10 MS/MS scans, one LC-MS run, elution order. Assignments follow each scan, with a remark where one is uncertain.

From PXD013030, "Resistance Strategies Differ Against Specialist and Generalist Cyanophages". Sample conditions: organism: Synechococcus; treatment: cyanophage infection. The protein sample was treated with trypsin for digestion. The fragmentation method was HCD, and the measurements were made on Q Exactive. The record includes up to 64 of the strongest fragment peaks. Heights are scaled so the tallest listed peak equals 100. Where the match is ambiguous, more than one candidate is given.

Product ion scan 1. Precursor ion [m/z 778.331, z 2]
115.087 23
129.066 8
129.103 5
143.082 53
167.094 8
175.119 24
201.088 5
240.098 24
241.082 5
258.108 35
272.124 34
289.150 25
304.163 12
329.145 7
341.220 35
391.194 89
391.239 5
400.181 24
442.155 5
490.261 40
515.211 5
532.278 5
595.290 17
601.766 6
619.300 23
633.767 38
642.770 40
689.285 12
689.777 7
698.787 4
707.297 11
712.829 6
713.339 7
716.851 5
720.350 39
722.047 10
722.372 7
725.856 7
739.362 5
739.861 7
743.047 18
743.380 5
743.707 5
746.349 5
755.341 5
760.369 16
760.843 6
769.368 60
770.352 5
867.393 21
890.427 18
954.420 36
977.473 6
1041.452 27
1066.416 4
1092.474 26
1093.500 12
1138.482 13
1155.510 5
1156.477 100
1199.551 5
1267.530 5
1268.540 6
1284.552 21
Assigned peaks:
175.119  y1
304.163  y2
391.194  y3
490.261  y4
619.300  y5
720.350  y6
867.393  y7
954.420  y8
1041.452  y9
1156.477  y10
1284.552  y11
642.770  y11^2
707.297  y12^2
143.082  b2
272.124  b3
400.181  b4
515.211  b5
689.285  b7
1066.416  b10
890.427  y8-CH4SO
1092.474  y10-CH4SO
1138.482  y10-H2O
1267.530  y11-NH3
633.767  y11-H2O^2
698.787  y12-NH3^2
115.087  a2
201.088  internal AE
240.098  internal EQ-H2O
258.108  internal EQ
329.145  internal AEQ
1268.540  y11-NH3 M+1
First choice: AAEQN[Deamidated]SSM[Oxidation]TEVSER (firm, 99%)
Cleavages seen: 12 of 13
Stretches of unproven order: none

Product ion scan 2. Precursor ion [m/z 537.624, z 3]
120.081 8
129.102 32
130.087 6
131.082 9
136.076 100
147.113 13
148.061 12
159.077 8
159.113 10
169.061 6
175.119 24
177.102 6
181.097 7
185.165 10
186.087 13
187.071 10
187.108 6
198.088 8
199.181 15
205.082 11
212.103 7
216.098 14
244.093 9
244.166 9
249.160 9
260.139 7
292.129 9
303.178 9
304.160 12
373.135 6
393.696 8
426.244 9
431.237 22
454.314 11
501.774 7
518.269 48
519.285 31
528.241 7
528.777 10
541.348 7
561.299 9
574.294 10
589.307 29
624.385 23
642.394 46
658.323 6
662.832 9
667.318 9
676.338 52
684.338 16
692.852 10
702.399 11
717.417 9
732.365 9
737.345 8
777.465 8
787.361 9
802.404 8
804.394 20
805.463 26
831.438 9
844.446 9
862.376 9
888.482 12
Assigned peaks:
175.119  y1
303.178  y3
431.237  y5
518.269  y6
589.307  y7
676.338  y8
804.394  y9
454.314  b4
541.348  b5
642.394  b6
805.463  b7
658.323  y8-H2O
393.696  y9-H2O^2
120.081  b2-NH3^2
624.385  b6-H2O
501.774  b9-H2O^2
777.465  a7
131.082  internal SA-CO
159.077  internal SA
159.113  internal VS-CO
186.087  internal GAG
187.108  internal VS
198.088  internal QS-H2O
216.098  internal QS
292.129  internal YQ
136.076  imm(Y)
First choice: RVVVSTYQSASGAGAR as its M+2 isotope (firm, 99%)
Cleavages seen: 10 of 15
Stretches of unproven order: R1-V4, G12-A13, G14-A15

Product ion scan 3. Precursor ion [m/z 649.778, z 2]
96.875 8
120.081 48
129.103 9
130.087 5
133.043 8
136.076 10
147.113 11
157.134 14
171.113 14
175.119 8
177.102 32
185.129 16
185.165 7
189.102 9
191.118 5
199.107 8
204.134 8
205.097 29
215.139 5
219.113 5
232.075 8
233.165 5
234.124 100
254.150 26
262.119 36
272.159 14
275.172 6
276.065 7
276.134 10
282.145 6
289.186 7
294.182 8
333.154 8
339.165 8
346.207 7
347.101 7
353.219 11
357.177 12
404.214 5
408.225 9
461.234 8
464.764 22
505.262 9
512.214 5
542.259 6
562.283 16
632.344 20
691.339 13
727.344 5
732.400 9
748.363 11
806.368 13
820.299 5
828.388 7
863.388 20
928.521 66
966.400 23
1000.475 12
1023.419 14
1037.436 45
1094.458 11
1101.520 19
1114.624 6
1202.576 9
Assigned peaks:
147.113  y1
289.186  y3
404.214  y4
505.262  y5
691.339  y6
806.368  y7
966.400  y8
1037.436  y9
262.119  b2
333.154  b3
129.103  y1-H2O
130.087  y1-NH3
272.159  y3-NH3
234.124  a2
347.101  internal AC[Carbamidomethyl]D
120.081  imm(F)
133.043  imm(C(cam))
First choice: [Carbamidomethyl]-GFAC[Carbamidomethyl]DWTDAAK (tentative, 50%); else GFAC[Carbamidomethyl]DWTD[Carbamidomethyl]AAK (speculative, 10%); else GFAC[Carbamidomethyl]D[Carbamidomethyl]WTDAAK (speculative, 10%)

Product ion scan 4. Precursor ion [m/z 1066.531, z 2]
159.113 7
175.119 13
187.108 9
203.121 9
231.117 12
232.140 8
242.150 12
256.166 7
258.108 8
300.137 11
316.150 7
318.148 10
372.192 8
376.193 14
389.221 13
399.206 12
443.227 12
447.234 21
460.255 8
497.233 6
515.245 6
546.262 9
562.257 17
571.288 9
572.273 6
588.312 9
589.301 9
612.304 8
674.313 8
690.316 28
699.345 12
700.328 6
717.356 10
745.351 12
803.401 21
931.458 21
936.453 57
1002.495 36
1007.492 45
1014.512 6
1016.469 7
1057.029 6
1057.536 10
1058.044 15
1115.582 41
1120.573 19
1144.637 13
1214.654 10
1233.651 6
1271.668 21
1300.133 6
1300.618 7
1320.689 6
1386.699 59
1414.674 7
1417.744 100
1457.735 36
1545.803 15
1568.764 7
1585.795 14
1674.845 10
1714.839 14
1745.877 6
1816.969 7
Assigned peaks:
175.119  y1
232.140  y2
376.193  y4
447.234  y5
562.257  y6
690.316  y7
803.401  y8
931.458  y9
1002.495  y10
1115.582  y11
1214.654  y12
1271.668  y13
1386.699  y14
1457.735  y15
1585.795  y16
1714.839  y17
231.117  b2
318.148  b3
546.262  b5
674.313  b6
745.351  b7
1016.469  b10
1568.764  y16-NH3
300.137  b3-H2O
399.206  b4-H2O
203.121  a2
717.356  a7
1057.029  prec-H2O^2
159.113  internal VS-CO
187.108  internal VS
242.150  internal QI
258.108  internal EQ
316.150  internal SVE
1057.536  prec-H2O^2 M+1
1058.044  prec-H2O^2 M+2
First choice: MVSVEQAN[Deamidated]GVLAQIQDAGSGR as its M+1 isotope (good, 90%)
Cleavages seen: 18 of 20
Stretches of unproven order: M1-V2, G18-S19

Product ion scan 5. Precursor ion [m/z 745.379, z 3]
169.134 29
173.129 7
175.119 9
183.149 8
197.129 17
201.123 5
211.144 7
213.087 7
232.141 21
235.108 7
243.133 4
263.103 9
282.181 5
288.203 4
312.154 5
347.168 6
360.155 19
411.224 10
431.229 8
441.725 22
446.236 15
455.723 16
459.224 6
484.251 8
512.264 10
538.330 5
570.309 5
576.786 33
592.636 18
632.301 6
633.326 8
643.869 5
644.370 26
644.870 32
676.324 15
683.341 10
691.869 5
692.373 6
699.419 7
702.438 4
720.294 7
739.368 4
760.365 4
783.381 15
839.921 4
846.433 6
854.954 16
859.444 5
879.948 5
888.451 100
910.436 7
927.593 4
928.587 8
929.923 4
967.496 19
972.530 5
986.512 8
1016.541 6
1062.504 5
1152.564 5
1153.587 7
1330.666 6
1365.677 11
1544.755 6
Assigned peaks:
175.119  y1
232.141  y2
347.168  y3
446.236  y4
632.301  y6
846.433  y8
1016.541  y10
1153.587  y11
1365.677  y13
683.341  y13^2
783.381  y15^2
839.921  y16^2
888.451  y17^2
986.512  y19^2
263.103  b2
360.155  b3
459.224  b4
235.108  a2
431.229  a4
739.368  prec-H2O^3
282.181  internal PLA
312.154  internal DPV
411.224  internal PLAE
First choice: FDPVPLAEPDHGLTLADVN[Deamidated]GR (firm, 99%)
Cleavages seen: 14 of 20
Stretches of unproven order: F1-D2, A7-E8, P9-D10, G12-L13, T14-L15, A16-D17

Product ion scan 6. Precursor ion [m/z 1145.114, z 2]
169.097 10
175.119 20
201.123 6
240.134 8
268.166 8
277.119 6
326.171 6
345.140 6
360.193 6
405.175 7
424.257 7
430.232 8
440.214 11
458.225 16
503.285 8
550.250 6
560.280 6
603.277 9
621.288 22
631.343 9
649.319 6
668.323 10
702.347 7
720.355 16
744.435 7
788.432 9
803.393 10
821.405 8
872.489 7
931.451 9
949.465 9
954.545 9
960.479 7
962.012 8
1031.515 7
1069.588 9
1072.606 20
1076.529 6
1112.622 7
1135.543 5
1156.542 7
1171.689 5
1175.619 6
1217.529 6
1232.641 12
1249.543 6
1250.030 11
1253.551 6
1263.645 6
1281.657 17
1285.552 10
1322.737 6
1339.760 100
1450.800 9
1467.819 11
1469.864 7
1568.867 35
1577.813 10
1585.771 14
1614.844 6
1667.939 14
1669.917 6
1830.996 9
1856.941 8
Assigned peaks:
503.285  y4
631.343  y5
744.435  y6
872.489  y7
1072.606  y9
1339.760  y12
1467.819  y13
1568.867  y14
1667.939  y15
1830.996  y16
345.140  b4
458.225  b5
621.288  b6
720.355  b7
821.405  b8
949.465  b9
1322.737  y12-NH3
1450.800  y13-NH3
440.214  b5-H2O
603.277  b6-H2O
702.347  b7-H2O
803.393  b8-H2O
931.451  b9-H2O
430.232  a5
169.097  internal PA
201.123  internal SL
268.166  internal PAV
First choice: AADSLYVTQPAVSLQIQNLEK as its M+1 isotope (firm, 99%)
Cleavages seen: 11 of 20
Stretches of unproven order: A1-S4, P10-V12, S13-L14, N18-K21

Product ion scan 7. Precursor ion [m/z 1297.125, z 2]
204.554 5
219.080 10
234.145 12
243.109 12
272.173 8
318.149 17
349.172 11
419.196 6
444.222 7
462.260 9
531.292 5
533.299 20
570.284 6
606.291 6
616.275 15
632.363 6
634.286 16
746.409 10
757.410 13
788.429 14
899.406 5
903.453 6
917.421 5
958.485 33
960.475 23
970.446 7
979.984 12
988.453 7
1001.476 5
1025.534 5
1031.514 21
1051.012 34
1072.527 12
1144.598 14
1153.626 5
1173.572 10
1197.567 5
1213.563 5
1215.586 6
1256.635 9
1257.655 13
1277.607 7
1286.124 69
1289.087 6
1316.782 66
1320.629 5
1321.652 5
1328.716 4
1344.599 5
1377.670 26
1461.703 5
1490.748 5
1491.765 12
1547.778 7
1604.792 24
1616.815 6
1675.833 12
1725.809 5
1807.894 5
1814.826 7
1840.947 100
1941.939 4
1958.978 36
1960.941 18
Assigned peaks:
234.145  y2
349.172  y3
462.260  y4
533.299  y5
632.363  y6
746.409  y7
958.485  y9
1072.527  y10
1173.572  y11
1377.670  y13
1490.748  y14
1547.778  y15
1604.792  y16
1675.833  y17
1958.978  y19
979.984  y19^2
219.080  b2
318.149  b3
419.196  b4
634.286  b7
917.421  b9
988.453  b10
1215.586  b13
1941.939  y19-NH3
570.284  b7-CH4SO
616.275  b7-H2O
899.406  b9-H2O
970.446  b10-H2O
1197.567  b13-H2O
606.291  a7
First choice: M[Oxidation]AVTGGTPWAGGLGFTNPDNVALDSK as its M+1 isotope (firm, 99%)
Cleavages seen: 18 of 25
Stretches of unproven order: M1-A2, G5-T7, P8-W9, G14-F15, P18-D19, S25-K26

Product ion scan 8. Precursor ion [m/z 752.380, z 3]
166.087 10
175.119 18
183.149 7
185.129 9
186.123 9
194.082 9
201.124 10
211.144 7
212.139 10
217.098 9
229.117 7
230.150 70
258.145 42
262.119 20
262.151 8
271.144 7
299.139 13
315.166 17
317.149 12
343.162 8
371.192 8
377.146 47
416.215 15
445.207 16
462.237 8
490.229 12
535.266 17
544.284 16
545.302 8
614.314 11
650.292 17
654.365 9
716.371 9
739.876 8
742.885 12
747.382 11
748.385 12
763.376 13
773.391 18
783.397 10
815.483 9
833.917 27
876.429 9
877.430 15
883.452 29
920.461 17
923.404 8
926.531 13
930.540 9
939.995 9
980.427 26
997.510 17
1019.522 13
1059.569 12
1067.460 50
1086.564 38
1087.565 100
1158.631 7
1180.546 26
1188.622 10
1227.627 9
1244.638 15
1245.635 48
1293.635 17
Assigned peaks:
175.119  y1
262.151  y2
535.266  y4
650.292  y5
763.376  y6
923.404  y7
980.427  y8
1067.460  y9
1180.546  y10
1293.635  y11
739.876  y12^2
783.397  y13^2
833.917  y14^2
883.452  y15^2
939.995  y16^2
997.510  y17^2
262.119  b2
377.146  b3
490.229  b4
462.237  a4
258.145  internal LSG
343.162  internal NDL
First choice: FNDLVTSK[Carbamidomethyl]LLSGC[Carbamidomethyl]LDC[Carbamidomethyl]LSR (good, 90%)
Cleavages seen: 16 of 18
Stretches of unproven order: F1-N2, C16-L17

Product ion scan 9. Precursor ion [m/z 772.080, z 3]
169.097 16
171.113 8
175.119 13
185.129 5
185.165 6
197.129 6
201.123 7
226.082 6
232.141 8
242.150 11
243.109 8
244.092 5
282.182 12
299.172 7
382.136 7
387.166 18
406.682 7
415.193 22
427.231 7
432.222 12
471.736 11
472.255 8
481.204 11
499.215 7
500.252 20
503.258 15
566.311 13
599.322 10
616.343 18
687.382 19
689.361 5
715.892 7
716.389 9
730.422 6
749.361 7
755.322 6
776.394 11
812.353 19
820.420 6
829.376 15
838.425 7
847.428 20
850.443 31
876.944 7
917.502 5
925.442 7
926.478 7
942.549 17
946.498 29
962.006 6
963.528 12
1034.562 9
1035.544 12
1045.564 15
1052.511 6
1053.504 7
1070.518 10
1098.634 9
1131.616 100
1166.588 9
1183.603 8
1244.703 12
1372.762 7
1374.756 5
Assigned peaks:
175.119  y1
232.141  y2
432.222  y4
503.258  y5
616.343  y6
687.382  y7
850.443  y8
963.528  y9
1034.562  y10
1131.616  y11
566.311  y11^2
1244.703  y12
1372.762  y13
243.109  b2
829.376  b8
1070.518  b10
1183.603  b11
415.193  y4-NH3
599.322  y6-NH3
946.498  y9-NH3
226.082  b2-NH3
499.215  b5-NH3
812.353  b8-NH3
925.442  b9-NH3
1052.511  b10-H2O
1053.504  b10-NH3
1166.588  b11-NH3
169.097  internal PA
171.113  internal GL
185.129  internal AI
242.150  internal LQ
282.182  internal LPA
299.172  internal QGL
427.231  internal QQGL
First choice: [Carbamidomethyl]-QGSSVQQGLQLPAIYALAAEGR (tentative, 40%)

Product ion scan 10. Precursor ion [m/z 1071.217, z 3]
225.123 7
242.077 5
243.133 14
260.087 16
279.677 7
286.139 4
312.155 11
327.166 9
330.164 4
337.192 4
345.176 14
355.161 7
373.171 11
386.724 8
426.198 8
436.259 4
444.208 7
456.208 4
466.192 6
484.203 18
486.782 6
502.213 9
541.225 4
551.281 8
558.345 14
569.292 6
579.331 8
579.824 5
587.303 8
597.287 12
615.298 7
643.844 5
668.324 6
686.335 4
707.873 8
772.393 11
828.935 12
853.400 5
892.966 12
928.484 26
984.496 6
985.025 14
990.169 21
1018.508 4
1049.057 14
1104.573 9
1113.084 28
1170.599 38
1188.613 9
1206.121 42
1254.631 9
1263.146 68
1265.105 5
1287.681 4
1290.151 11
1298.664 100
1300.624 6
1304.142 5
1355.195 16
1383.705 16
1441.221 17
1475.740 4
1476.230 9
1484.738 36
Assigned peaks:
558.345  y4
279.677  y4^2
337.192  y5^2
386.724  y6^2
436.259  y7^2
486.782  y8^2
643.844  y11^2
707.873  y12^2
772.393  y13^2
828.935  y14^2
892.966  y15^2
928.484  y16^2
985.025  y17^2
1049.057  y18^2
1113.084  y19^2
1170.599  y20^2
1206.121  y21^2
1263.146  y22^2
1298.664  y23^2
1355.195  y24^2
1383.705  y25^2
1441.221  y26^2
1484.738  y27^2
243.133  b2
330.164  b3
502.213  b5
615.298  b6
686.335  b7
1104.573  y19-NH3^2
1254.631  y22-NH3^2
1290.151  y23-NH3^2
1475.740  y27-H2O^2
1476.230  y27-NH3^2
225.123  b2-H2O
312.155  b3-H2O
484.203  b5-H2O
597.287  b6-H2O
668.324  b7-H2O
853.400  b9-H2O
587.303  a6
242.077  internal SN[Deamidated]G-H2O
260.087  internal SN[Deamidated]G
286.139  internal N[Deamidated]GI
373.171  internal ISN[Deamidated]G
First choice: EISN[Deamidated]GIANADQQLAQLEQEGQTVVDQVRR as its M+1 isotope (good, 90%)
Cleavages seen: 22 of 28
Stretches of unproven order: E1-I2, E19-Q21, Q26-R29